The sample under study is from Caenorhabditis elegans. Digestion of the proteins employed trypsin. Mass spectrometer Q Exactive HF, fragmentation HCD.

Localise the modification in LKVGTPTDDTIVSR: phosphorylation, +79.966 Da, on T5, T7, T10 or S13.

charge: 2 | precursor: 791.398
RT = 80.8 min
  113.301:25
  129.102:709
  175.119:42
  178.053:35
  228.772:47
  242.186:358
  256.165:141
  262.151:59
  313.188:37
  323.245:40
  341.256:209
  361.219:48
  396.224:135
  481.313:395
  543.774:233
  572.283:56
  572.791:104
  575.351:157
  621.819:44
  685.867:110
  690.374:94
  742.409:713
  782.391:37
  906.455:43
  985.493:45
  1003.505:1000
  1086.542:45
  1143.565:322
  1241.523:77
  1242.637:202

LKVGT[Phospho]PTDDTIVSR, modified at T5. Agreement with y8 at 906.455 and y9 at 1003.505 is found for T5 but not for T7. Compatible with y5 at 575.351, y6 at 690.374 and y9 at 1003.505: T5. Not compatible: T10. With the modification on T5 there is a fit to y5 at 575.351, y6 at 690.374 and y9 at 1003.505; with it on S13 there is not.

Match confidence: high, 99%
Annotated peaks: y9 (1003.505), parent-H3PO4++ (742.409), b5-H3PO4 (481.313), b2 (242.186), y11-H3PO4 (1143.565), y10-H3PO4++ (543.774), b3 (341.256), y12-H3PO4 (1242.637), y5 (575.351), y13-H3PO4++ (685.867), y6 (690.374), y2 (262.151), y11-H3PO4++ (572.283), y3 (361.219), y9-H2O (985.493), y10-H3PO4 (1086.542), y12-H3PO4++ (621.819), y8 (906.455), y1 (175.119), b3-H2O (323.245), parent-H2O++ (782.391)